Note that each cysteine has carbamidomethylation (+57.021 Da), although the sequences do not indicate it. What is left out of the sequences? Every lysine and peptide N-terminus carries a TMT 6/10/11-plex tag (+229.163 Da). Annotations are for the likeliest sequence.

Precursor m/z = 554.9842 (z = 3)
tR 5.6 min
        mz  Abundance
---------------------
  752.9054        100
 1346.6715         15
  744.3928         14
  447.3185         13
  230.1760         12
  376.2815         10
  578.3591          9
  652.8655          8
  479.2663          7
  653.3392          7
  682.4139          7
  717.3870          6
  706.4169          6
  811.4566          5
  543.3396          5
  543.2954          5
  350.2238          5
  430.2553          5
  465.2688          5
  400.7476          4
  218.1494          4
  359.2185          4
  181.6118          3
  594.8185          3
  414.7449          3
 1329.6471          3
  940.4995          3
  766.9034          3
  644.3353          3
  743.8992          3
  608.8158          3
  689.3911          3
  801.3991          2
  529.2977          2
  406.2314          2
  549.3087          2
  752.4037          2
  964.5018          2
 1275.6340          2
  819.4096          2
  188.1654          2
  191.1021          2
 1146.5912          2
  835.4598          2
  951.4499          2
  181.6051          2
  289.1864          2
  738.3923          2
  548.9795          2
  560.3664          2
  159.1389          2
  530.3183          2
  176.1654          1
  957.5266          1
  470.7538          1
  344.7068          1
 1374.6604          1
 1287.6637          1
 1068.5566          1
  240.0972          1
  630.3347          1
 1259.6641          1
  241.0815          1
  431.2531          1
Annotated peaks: 376.2815 -> y1 +K; 447.3185 -> y2 +A; 578.3591 -> y3 +M; 706.4169 -> y4 +Q; 835.4598 -> y5 +E; 964.5018 -> y6 +E; 652.8655 -> y9^2+ +ALR; 359.2185 -> b1 +E; 430.2553 -> b2 +A; 543.3396 -> b3 +L; 350.2238 -> b4^2+ +R; 414.7449 -> b5^2+ +E; 957.5266 -> b6 +E; 479.2663 -> b6^2+; 543.2954 -> b7^2+ +Q; 608.8158 -> b8^2+ +M; 1287.6637 -> b9 +A; 644.3353 -> b9^2+; 689.3911 -> y4-17; 682.4139 -> b4-17; 811.4566 -> b5-17; 406.2314 -> b5-17^2+; 940.4995 -> b6-17; 470.7538 -> b6-17^2+; 1068.5566 -> b7-17; 1259.6641 -> a9; 548.9795 -> prec-18^3+; 549.3087 -> prec-17^3+
Matches:
- EALREEQMAK (confidence 0.99)
Chemical formula: C65[13C]8H125N17[15N]2O22S
Calculated monoisotopic mass: 1661.9176 Da
Intensity explained: 35%
Backbone bonds with an ion: 9 of 9
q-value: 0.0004
Source protein: Glutamate--tRNA ligase (gltX, Q8XBN2)
Residues: 106-115
Organism: Escherichia coli
Order not fixed by the main ion series: none

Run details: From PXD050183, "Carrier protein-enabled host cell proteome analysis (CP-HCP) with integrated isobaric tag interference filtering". Species of origin: Escherichia coli. Experimental condition: strain: DH5-alpha; material: cell lysate digest; medium: LB broth. Proteins were subjected to digestion with trypsin. Instrument: Orbitrap Fusion (fragmentation by HCD).